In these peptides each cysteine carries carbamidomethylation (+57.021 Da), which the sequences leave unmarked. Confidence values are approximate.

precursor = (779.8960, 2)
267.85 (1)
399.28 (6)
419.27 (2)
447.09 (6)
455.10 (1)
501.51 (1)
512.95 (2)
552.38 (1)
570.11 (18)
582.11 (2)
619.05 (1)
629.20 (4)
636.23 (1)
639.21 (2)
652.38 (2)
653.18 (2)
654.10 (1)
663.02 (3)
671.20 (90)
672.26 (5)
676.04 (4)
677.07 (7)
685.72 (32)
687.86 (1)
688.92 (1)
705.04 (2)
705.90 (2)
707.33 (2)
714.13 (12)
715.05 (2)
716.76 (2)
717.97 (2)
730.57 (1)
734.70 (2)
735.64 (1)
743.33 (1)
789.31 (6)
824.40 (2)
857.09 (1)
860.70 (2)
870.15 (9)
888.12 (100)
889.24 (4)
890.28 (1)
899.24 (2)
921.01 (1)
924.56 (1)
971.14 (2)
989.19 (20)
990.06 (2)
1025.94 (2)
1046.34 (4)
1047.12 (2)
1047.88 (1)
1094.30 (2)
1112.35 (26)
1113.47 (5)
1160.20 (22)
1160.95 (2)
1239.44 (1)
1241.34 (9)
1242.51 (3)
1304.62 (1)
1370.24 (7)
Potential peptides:
  AM(ox)VEN(deam)GGLVTGNPLGI, probability 95%
Matched intensity: 74%
Bonds covered: 9 of 15
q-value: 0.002
From protein: Very long-chain specific acyl-CoA dehydrogenase, mitochondrial (Acadvl, P50544)
Residues: 641-656
Observed mass: 1557.777 Da
Residues the ladder does not order: A1-V3, N5-G7, P13-L14, G15-I16
Matched peaks:
| m/z | ion |
|---|---|
| 399.28 | y4 |
| 512.95 | y5 |
| 570.11 | y6 |
| 671.20 | y7 |
| 1112.35 | y12 |
| 1241.34 | y13 |
| 447.09 | b4 |
| 676.04 | b7 |
| 789.31 | b8 |
| 888.12 | b9 |
| 989.19 | b10 |
| 1046.34 | b11 |
| 1160.20 | b12 |
| 1370.24 | b14 |
| 653.18 | y7-H2O |
| 870.15 | b9-H2O |
| 672.26 | y7 iso1 |
| 889.24 | b9 iso1 |
| 990.06 | b10 iso1 |
| 1113.47 | y12 iso1 |
| 1242.51 | y13 iso1 |

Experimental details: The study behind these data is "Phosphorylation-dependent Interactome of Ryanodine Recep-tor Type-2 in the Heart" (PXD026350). In terms of species, the sample is from Mus musculus. The proteins had been digested by trypsin. Fragmentation was carried out by CID, with LTQ Orbitrap Discovery as the instrument. Low-resolution MS/MS; allow 0.5 m/z on fragment masses.